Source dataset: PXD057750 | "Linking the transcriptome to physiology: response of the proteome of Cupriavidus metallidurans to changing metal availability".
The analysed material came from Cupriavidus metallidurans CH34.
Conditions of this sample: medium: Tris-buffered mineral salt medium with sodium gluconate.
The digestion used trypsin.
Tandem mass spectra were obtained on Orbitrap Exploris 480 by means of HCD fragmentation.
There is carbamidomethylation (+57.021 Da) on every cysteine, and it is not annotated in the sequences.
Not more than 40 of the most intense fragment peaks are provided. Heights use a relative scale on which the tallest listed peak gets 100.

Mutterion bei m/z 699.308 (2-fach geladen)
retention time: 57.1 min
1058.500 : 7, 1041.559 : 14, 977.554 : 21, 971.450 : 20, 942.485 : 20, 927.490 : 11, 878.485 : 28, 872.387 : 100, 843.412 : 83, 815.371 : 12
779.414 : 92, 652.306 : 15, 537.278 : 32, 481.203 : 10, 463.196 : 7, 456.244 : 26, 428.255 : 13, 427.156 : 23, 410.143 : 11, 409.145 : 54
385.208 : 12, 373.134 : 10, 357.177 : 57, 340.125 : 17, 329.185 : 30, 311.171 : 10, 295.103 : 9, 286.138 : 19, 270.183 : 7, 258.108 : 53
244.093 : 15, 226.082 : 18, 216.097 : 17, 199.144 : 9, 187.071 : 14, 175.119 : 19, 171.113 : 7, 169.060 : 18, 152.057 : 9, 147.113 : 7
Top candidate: AN[-17.0265]GNSVGYDTNFR
Estimated probability: 70%
Peak annotations: y7 at 872.387; b5-H2O at 409.145; y4 at 537.278; b5 at 427.156; y8 at 971.450; y1 at 175.119; b3 at 226.082; b2 at 169.060; b4 at 340.125; y5 at 652.306; y6 at 815.371